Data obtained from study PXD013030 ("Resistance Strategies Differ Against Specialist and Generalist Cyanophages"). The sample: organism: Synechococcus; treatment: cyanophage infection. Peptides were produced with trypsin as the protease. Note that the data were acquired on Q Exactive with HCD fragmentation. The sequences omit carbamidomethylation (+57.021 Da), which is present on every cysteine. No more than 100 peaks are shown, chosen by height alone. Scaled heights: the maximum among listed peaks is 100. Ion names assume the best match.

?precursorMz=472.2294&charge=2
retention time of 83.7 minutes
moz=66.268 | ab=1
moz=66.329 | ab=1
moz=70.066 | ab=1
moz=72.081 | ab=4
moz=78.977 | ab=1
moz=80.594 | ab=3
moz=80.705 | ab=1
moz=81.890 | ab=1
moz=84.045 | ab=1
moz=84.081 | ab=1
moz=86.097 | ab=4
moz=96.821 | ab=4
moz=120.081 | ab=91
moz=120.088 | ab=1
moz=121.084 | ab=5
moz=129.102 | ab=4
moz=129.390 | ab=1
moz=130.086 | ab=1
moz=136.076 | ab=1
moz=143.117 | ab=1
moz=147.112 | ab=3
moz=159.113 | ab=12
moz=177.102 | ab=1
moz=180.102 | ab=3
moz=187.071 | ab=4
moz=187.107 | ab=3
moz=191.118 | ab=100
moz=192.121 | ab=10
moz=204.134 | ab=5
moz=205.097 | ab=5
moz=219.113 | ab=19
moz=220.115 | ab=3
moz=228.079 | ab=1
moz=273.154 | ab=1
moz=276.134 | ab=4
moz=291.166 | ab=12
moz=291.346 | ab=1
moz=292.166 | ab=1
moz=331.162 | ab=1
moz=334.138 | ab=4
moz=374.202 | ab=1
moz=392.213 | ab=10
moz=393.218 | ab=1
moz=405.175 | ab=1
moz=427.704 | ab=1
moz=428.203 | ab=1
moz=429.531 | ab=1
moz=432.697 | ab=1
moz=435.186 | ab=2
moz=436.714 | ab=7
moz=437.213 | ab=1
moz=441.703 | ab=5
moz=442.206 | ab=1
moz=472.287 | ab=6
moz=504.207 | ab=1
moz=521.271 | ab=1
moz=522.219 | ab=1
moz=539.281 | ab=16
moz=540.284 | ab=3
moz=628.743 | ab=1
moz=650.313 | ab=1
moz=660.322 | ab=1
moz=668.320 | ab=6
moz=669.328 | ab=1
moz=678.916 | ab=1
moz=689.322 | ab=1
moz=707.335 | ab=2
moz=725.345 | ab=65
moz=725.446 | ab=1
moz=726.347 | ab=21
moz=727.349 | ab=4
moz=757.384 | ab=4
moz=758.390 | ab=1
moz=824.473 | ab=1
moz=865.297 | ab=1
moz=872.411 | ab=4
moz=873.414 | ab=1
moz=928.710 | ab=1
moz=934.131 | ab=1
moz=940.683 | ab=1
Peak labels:
* 147.112 = y1 +K
* 204.134 = y2 +G
* 291.166 = y3 +S
* 392.213 = y4 +T
* 539.281 = y5 +F
* 668.320 = y6 +E
* 725.345 = y7 +G
* 872.411 = y8 +F
* 436.714 = y8^2+
* 219.113 = b2 +AF
* 276.134 = b3 +G
* 405.175 = b4 +E
* 129.102 = y1-H2O
* 130.086 = y1-NH3
* 187.107 = y2-NH3
* 273.154 = y3-H2O
* 374.202 = y4-H2O
* 521.271 = y5-H2O
* 650.313 = y6-H2O
* 707.335 = y7-H2O
* 427.704 = y8-H2O^2+
* 191.118 = a2
* 177.102 = int(FG-CO)
* 187.071 = int(GE)
* 205.097 = int(FG)
* 334.138 = int(FGE)
* 435.186 = int(GEFT)
* 84.045 = imm. E-H2O
* 84.081 = imm. K-NH3
* 120.081 = imm. F
* 121.084 = imm. F 13C
* 192.121 = a2 13C
* 220.115 = b2 13C
* 393.218 = y4 13C
* 428.203 = y8-H2O^2+ 13C
* 437.213 = y8^2+ 13C
* 540.284 = y5 13C
* 669.328 = y6 13C
* 726.347 = y7 13C
* 727.349 = y7 13C2
* 873.414 = y8 13C
What it could be:
  AFGEFTSGK [99%]
Molecular formula: C43H62N10O14; Matched intensity: 86%; Cleavages seen: 8 of 8; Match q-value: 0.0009; Precursor neutral mass: 942.444 Da; Specificity: one end was not made by the enzyme; Stretches of unproven order: none